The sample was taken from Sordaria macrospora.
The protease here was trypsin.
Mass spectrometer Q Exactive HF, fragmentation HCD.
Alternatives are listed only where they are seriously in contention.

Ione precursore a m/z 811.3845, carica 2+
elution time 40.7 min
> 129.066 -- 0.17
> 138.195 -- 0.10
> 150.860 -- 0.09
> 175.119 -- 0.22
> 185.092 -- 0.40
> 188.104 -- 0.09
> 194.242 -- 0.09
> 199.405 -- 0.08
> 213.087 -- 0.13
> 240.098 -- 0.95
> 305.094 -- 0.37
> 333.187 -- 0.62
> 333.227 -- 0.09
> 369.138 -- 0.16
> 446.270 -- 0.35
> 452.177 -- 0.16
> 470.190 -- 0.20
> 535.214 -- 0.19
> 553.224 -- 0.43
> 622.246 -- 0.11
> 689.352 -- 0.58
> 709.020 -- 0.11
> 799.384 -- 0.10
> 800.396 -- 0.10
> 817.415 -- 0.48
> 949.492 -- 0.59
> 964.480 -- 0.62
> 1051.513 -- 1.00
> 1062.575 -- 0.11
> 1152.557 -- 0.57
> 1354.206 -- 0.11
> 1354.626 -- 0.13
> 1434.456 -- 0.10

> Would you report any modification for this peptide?
The answer is yes: cyclisation to pyroglutamate on the N-terminus.

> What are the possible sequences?
[Gln->pyro-Glu]-QQETTSFQNEISAR (90%)

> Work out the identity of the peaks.
175.119: y1; 240.098: b2; 333.187: y3; 369.138: b3; 446.270: y4; 452.177: b4-H2O; 470.190: b4; 553.224: b5-H2O; 689.352: y6; 800.396: y7-NH3; 817.415: y7; 964.480: y8; 1051.513: y9; 1152.557: y10

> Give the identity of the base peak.
m/z 1051.513 corresponds to y9, i.e. the last 9 residues (SFQNEISAR), charge 1+.

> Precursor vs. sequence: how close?
Compared with the calculated m/z (811.3763), the error amounts to +10.1 ppm.

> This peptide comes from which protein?
Histone deacetylase interacting domain-containing protein (SMACR_05784, A0A8S8ZG17), residues 1281 to 1294.